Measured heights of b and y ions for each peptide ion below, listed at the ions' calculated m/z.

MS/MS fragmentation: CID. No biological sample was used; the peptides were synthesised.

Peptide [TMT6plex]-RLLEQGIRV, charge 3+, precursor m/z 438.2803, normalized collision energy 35
  371.24(67) <b4++>
  463.78(67) <b6++>
  520.33(100) <b7++>
  572.35(33) <y5+>

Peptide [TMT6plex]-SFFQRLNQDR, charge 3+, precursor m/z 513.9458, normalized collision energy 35
  175.12(10) <y1+>
  317.20(1) <b1+>
  401.22(2) <y6++>
  418.20(1) <y3+>
  448.25(7) <b5++>
  464.27(4) <b2+>
  465.25(3) <y7++>
  532.25(5) <y4+>
  561.82(4) <b7++>
  611.34(6) <b3+>
  612.32(5) <y9++>
  625.85(6) <b8++>
  645.33(6) <y5+>
  683.36(100) <b9++>
  739.40(1) <b4+>

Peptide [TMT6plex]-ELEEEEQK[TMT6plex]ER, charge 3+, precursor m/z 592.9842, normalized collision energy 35
  175.12(10) <y1+>
  304.16(4) <y2+>
  331.21(8) <y3++>
  359.21(17) <b1+>
  395.24(37) <y4++>
  459.76(69) <y5++>
  472.30(22) <b2+>
  524.29(72) <y6++>
  588.81(1) <y7++>
  601.34(35) <b3+>
  653.33(6) <y8++>
  661.42(3) <y3+>
  709.87(33) <y9++>
  730.38(51) <b4+>
  737.40(32) <b8++>
  789.48(6) <y4+>
  801.92(100) <b9++>
  859.42(53) <b5+>
  918.52(2) <y5+>
  988.47(28) <b6+>
  1116.53(3) <b7+>

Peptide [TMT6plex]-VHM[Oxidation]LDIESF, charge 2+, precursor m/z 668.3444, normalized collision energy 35
  253.12(4) <y2+>
  329.24(2) <b1+>
  363.71(7) <b4++>
  382.16(2) <y3+>
  421.23(36) <b5++>
  466.30(6) <b2+>
  477.77(33) <b6++>
  495.24(2) <y4+>
  542.29(100) <b7++>
  585.80(73) <b8++>
  610.27(3) <y5+>
  613.33(6) <b3+>
  723.36(1) <y6+>
  726.42(8) <b4+>
  841.44(13) <b5+>
  870.39(2) <y7+>
  954.53(25) <b6+>
  1007.45(2) <y8+>
  1083.57(9) <b7+>

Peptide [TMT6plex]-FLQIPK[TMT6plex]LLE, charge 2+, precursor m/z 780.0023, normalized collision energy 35
  261.14(1) <y2+>
  377.24(27) <b1+>
  414.77(1) <y5++>
  471.32(1) <y6++>
  490.32(23) <b2+>
  535.34(1) <y7++>
  591.89(2) <y8++>
  593.39(19) <b6++>
  618.38(64) <b3+>
  649.93(57) <b7++>
  706.48(99) <b8++>
  731.49(80) <y4+>
  828.54(100) <y5+>
  941.62(25) <y6+>
  1069.68(13) <y7+>
  1182.77(24) <y8+>
  1185.78(1) <b6+>

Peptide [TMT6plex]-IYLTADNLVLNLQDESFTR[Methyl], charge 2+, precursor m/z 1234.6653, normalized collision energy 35
  343.25(2) <b1+>
  437.25(1) <y3+>
  506.32(29) <b2+>
  524.28(12) <y4+>
  618.81(3) <y10++>
  619.40(32) <b3+>
  653.33(39) <y5+>
  720.45(27) <b4+>
  768.35(11) <y6+>
  791.49(16) <b5+>
  896.41(14) <y7+>
  906.51(100) <b6+>
  1009.49(21) <y8+>
  1020.56(46) <b7+>
  1123.54(53) <y9+>
  1133.64(73) <b8+>
  1232.71(8) <b9+>
  1236.62(46) <y10+>
  1335.69(50) <y11+>
  1345.79(38) <b10+>
  1448.77(18) <y12+>
  1459.84(18) <b11+>
  1562.82(91) <y13+>
  1572.92(15) <b12+>
  1677.84(29) <y14+>
  1700.98(7) <b13+>
  1748.88(27) <y15+>
  1816.01(21) <b14+>
  1849.93(34) <y16+>
  1945.05(7) <b15+>
  1963.01(14) <y17+>

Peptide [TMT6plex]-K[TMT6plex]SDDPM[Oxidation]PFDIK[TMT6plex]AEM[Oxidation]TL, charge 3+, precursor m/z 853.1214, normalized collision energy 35
  395.25(16) <b3++>
  452.76(100) <b4++>
  501.29(3) <b5++>
  574.80(10) <b6++>
  696.87(3) <b8++>
  705.38(11) <y10++>
  754.38(21) <b9++>
  778.90(5) <y11++>
  789.49(3) <b3+>
  810.92(44) <b10++>
  827.43(7) <y12++>
  904.51(13) <b4+>
  937.52(5) <y6+>
  989.55(5) <b11++>
  1025.07(3) <b12++>
  1050.61(8) <y7+>
  1089.59(5) <b13++>
  1148.60(5) <b6+>
  1165.63(3) <y8+>
  1409.75(5) <y10+>
  1653.84(11) <y12+>
  1768.87(2) <y13+>

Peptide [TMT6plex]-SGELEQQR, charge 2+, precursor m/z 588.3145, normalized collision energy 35
  175.12(9) <y1+>
  303.18(3) <y2+>
  317.20(8) <b1+>
  337.19(2) <y5++>
  374.22(6) <b2+>
  430.22(2) <y7++>
  431.24(52) <y3+>
  503.27(69) <b3+>
  560.28(14) <y4+>
  616.35(44) <b4+>
  673.36(43) <y5+>
  745.39(100) <b5+>
  802.41(5) <y6+>
  859.43(17) <y7+>
  873.45(34) <b6+>
  1001.51(25) <b7+>

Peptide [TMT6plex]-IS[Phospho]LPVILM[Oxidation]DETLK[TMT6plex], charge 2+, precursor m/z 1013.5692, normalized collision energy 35
  343.25(3) <b1+>
  376.28(4) <y1+>
  489.36(2) <y2+>
  510.25(2) <b2+>
  590.41(3) <y3+>
  623.34(4) <b3+>
  719.45(11) <y4+>
  720.39(3) <b4+>
  819.46(3) <b5+>
  834.48(5) <y5+>
  932.54(69) <b6+>
  981.51(100) <y6+>
  1045.63(3) <b7+>
  1094.60(6) <y7+>
  1192.66(1) <b8+>
  1207.68(4) <y8+>
  1307.69(4) <b9+>
  1403.80(19) <y10+>
  1516.89(5) <y11+>